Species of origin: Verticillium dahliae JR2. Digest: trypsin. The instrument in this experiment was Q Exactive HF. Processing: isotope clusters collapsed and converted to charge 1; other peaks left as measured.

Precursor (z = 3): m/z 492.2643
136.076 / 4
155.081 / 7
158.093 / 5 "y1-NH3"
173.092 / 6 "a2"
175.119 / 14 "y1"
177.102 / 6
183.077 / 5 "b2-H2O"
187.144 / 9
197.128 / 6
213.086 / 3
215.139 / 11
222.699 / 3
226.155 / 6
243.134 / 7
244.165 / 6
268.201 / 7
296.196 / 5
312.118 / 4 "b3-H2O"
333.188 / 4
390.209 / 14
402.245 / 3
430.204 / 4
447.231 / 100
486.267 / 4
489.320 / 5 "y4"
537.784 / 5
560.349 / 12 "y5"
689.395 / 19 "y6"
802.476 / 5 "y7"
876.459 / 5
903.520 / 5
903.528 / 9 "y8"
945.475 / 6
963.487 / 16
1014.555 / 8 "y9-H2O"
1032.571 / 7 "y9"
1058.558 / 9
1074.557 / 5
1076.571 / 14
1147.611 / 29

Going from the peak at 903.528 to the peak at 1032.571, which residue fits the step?
It works out to 129.043, which fits glutamate (E) (residue mass 129.043).

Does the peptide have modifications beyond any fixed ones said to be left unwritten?
No, none to report.

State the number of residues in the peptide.
The peptide has 13 residues.

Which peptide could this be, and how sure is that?
EAELETLEASVKR, very high

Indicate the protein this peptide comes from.
NmrA-like domain-containing protein (VDGE_02595, A0A444RST5), residues 298 to 310; number of other genes with the same peptide: 1.